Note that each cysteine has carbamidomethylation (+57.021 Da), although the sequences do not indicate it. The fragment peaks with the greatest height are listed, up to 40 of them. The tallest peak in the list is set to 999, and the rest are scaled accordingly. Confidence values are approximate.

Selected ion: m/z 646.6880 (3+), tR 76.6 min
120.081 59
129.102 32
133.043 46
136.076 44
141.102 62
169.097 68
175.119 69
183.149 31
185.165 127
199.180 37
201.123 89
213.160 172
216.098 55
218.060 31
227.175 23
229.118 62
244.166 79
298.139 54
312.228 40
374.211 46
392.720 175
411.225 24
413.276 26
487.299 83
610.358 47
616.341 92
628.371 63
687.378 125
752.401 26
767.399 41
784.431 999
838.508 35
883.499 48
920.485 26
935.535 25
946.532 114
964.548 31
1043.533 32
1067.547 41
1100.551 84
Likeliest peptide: VLVTGTGPIGCVPAELAQR [50%]; VIVTGTGPLGCVPAELAQR [50%]
I/L variants: identical fragment masses.
Fragment assignments for the first candidate:
120.081 59 ?
129.102 32 ?
133.043 46 imm. C(cam)
136.076 44 ?
141.102 62 internal-PA-CO
169.097 68 internal-PA
175.119 69 y_1
183.149 31 ?
185.165 127 a_2
199.180 37 ?
201.123 89 internal-VT
213.160 172 b_2
216.098 55 internal-GTG
218.060 31 internal-GC
227.175 23 ?
229.118 62 ?
244.166 79 ?
298.139 54 internal-PAE
312.228 40 b_3
374.211 46 y_3
392.720 175 y_7++
411.225 24 internal-PAEL
413.276 26 b_4
487.299 83 y_4
610.358 47 b_7-H2O
616.341 92 y_5
628.371 63 b_7
687.378 125 y_6
752.401 26 ?
767.399 41 y_7-NH3
784.431 999 y_7
838.508 35 b_9
883.499 48 y_8
920.485 26 ?
935.535 25 ?
946.532 114 ?
964.548 31 ?
1043.533 32 y_9
1067.547 41 ?
1100.551 84 y_10

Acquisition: Species of origin: Solanum lycopersicum. Conditions of this sample: strain: Micro-Tom; material: stamens from 10 mm floral buds. Enzyme: trypsin. The data come from Q Exactive.